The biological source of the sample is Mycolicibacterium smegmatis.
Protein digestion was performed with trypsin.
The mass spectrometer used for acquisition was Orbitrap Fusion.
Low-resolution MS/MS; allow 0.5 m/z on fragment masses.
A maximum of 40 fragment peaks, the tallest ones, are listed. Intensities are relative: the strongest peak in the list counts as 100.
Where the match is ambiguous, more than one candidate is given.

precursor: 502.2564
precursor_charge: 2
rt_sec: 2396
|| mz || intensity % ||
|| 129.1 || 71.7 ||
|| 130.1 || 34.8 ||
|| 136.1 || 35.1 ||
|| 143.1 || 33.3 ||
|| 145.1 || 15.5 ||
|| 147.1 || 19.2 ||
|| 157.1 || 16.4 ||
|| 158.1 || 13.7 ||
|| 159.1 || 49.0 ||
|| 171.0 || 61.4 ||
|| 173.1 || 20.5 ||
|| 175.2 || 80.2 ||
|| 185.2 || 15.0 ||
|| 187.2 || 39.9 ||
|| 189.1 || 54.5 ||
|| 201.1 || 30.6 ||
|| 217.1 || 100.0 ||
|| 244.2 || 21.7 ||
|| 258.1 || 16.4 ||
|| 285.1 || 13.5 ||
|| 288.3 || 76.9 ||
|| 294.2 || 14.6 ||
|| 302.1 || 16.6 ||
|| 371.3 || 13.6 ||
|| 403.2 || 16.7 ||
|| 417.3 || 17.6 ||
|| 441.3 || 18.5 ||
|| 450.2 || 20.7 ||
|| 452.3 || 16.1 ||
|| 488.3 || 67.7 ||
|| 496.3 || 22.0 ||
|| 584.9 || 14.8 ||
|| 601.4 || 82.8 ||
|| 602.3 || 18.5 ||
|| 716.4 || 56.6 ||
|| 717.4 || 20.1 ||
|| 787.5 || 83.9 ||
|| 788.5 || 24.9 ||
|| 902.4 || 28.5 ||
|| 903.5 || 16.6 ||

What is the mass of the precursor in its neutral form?
The neutral mass is 1002.498 Da, from (m/z − 1.00728) × 2.

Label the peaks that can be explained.
175.2 (y1 +R) | 288.3 (y2 +L) | 417.3 (y3 +E) | 488.3 (y4 +A) | 601.4 (y5 +L) | 716.4 (y6 +D) | 787.5 (y7 +A) | 902.4 (y8 +D) | 217.1 (b2 +TD) | 403.2 (b4 +AD) | 157.1 (y1-H2O) | 189.1 (a2) | 602.3 (y5 13C) | 717.4 (y6 13C) | 788.5 (y7 13C) | 903.5 (y8 13C)

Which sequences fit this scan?
TDADLAELR
How sure: 99%